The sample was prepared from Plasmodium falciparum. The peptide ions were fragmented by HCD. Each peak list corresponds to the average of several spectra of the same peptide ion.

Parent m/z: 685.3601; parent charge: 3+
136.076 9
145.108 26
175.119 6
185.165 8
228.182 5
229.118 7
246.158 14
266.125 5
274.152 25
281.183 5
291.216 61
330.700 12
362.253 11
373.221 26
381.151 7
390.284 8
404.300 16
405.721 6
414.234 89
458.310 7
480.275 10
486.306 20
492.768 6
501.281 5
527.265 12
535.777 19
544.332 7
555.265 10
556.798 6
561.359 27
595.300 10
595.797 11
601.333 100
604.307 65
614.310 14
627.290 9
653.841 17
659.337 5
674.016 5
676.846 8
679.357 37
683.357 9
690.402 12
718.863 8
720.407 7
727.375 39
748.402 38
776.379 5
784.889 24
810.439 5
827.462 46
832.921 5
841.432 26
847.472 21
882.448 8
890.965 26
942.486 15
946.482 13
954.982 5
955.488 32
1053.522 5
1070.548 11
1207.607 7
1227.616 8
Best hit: [iTRAQ4plex]-EVLDFVHQDHENRK[iTRAQ4plex] (confidence 99%)
PTMs: an iTRAQ 4-plex tag on the N-terminus and an iTRAQ 4-plex tag on K14
Calculated monoisotopic mass: 2053.0585 Da
Share of listed intensity explained: 83%
Ion assignments:
136.076 9 ?
145.108 26 whole tag
175.119 6 ?
185.165 8 ?
228.182 5 ?
229.118 7 internal LD
246.158 14 a1
266.125 5 internal HQ
274.152 25 b1
281.183 5 y3++
291.216 61 y1
330.700 12 ?
362.253 11 ?
373.221 26 b2
381.151 7 internal HQD
390.284 8 ?
404.300 16 ?
405.721 6 y5-NH3++
414.234 89 y5++
458.310 7 a3
480.275 10 ?
486.306 20 b3
492.768 6 b7++
501.281 5 ?
527.265 12 y7-NH3++
535.777 19 y7++
544.332 7 y3-NH3
555.265 10 ?
556.798 6 b8++
561.359 27 y3
595.300 10 y8-H2O++
595.797 11 y8-NH3++
601.333 100 b4
604.307 65 y8++
614.310 14 b9++
627.290 9 ?
653.841 17 y9++
659.337 5 ?
674.016 5 ?
676.846 8 ?
679.357 37 p-H2O+++
683.357 9 ?
690.402 12 y4
718.863 8 y10-NH3++
720.407 7 a5
727.375 39 y10++
748.402 38 b5
776.379 5 y11-NH3++
784.889 24 y11++
810.439 5 y5-NH3
827.462 46 y5
832.921 5 y12-NH3++
841.432 26 y12++
847.472 21 b6
882.448 8 ?
890.965 26 y13++
942.486 15 y6
946.482 13 ?
954.982 5 ?
955.488 32 ?
1053.522 5 y7-NH3
1070.548 11 y7
1207.607 7 y8
1227.616 8 b9